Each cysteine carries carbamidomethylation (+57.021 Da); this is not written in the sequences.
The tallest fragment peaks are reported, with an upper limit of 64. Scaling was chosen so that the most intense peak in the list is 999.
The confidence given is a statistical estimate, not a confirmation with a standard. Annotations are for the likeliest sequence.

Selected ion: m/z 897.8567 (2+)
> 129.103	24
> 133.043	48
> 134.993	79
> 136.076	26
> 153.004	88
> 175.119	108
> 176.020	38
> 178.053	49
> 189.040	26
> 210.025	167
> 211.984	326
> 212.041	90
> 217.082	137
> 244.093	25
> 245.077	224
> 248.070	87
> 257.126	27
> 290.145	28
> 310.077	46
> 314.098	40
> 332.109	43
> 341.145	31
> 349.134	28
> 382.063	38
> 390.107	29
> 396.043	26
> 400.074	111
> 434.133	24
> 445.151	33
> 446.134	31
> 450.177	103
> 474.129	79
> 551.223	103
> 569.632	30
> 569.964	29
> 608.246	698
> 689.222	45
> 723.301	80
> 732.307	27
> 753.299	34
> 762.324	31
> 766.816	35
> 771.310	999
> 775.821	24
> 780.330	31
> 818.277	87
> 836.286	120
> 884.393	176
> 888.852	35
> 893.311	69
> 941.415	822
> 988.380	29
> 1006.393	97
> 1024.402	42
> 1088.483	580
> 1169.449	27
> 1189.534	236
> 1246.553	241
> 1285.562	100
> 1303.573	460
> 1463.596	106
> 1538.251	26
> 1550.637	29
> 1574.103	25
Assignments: y1 +R (175.119), y2 +D (290.145), y3 +C (450.177), y4 +T (551.223), y5 +G (608.246), y6 +Y (771.310), y7 +I (884.393), y8 +G (941.415), y9 +F (1088.483), y10 +T (1189.534), y11 +G (1246.553), y12 +G (1303.573), y13 +C (1463.596), y13++ (732.307), y14 +S (1550.637), y14++ (775.821), b2 +N(+0.98)E (245.077), b3 +S (332.109), b10 (1024.402), y6-H2O (753.299), y12-H2O (1285.562), y13-H2O++ (723.301), y14-H2O++ (766.816), b3-H2O (314.098), b4-H2O (474.129), b7-H2O (689.222), b8-H2O (836.286), b9-H2O (893.311), b10-H2O (1006.393), b11-H2O (1169.449), a2 (217.082), parent-H2O++ (888.852), int. SC (248.070), int. ESCG (434.133), immonium C(cam) (133.043), immonium Y (136.076)
Candidate: N(+0.98)ESCGGTFGIYGTCDR [secure, 99%]
Molecular formula: C72H107N21O29S2 | Calculated mass: 1793.6985 Da | Mass error: +0.2 ppm | From protein: Cysteine-rich motor neuron 1 protein (CRIM1, Q9NZV1) | Residues: 71-86 | Species: Homo sapiens | Precursor neutral mass: 1793.699 Da | Residues whose order the peaks leave open: N1-E2

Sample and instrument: Sample from Homo sapiens. Conditions of this sample: strain: U2OS; material: cells; method: Q Exactive HF; fraction: F1. Protease: trypsin. Fragmentation type: HCD.